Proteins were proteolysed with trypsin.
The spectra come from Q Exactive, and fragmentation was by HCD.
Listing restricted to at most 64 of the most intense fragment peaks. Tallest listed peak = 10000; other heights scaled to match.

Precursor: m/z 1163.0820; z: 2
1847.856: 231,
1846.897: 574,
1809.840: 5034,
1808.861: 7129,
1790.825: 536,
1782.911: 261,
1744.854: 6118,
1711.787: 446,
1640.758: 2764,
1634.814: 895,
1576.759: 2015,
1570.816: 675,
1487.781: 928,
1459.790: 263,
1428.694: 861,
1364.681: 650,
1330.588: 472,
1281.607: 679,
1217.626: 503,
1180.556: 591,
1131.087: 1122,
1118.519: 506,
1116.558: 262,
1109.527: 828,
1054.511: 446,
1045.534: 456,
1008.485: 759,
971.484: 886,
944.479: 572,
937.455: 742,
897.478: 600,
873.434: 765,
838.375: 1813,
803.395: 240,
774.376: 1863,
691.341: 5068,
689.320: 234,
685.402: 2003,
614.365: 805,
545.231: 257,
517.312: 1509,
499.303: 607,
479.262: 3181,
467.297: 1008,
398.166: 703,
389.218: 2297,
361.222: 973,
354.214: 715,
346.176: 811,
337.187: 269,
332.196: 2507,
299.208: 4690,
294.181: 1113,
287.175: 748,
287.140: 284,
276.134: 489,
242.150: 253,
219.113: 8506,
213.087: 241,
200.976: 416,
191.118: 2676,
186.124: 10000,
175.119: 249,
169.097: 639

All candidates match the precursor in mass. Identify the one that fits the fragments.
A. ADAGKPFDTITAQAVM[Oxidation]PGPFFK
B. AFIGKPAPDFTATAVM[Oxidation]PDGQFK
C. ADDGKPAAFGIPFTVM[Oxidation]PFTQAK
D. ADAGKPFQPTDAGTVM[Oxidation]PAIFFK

B fits best. How many b and y ions match? 1 for A, 23 for B, 3 for C and 1 for D.

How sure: 0.99
Fragment assignments:
y2: 294.181
y4: 479.262
y6: 691.341
y7: 838.375
y8: 937.455
y9: 1008.485
y10: 1109.527
y11: 1180.556
y12: 1281.607
y13: 1428.694
y15: 1640.758
y16: 1711.787
y17: 1808.861
b2: 219.113
b3: 332.196
b4: 389.218
b5: 517.312
b6: 614.365
b7: 685.402
b9: 897.478
b15: 1487.781
b16: 1634.814
b18: 1846.897
y7-64: 774.376
y9-64: 944.479
y10-64: 1045.534
y11-64: 1116.558
y13-64: 1364.681
y15-64: 1576.759
y17-64: 1744.854
y17-18: 1790.825
b5-18: 499.303
b16-64: 1570.816
b18-64: 1782.911
a2: 191.118
a4: 361.222
a15: 1459.790
precursor-64^2: 1131.087
internal-PA: 169.097
internal-GK: 186.124
internal-PD: 213.087
internal-QF: 276.134
internal-IGK: 299.208
internal-GKPA: 354.214
internal-PDGQ: 398.166
internal-PDGQF: 545.231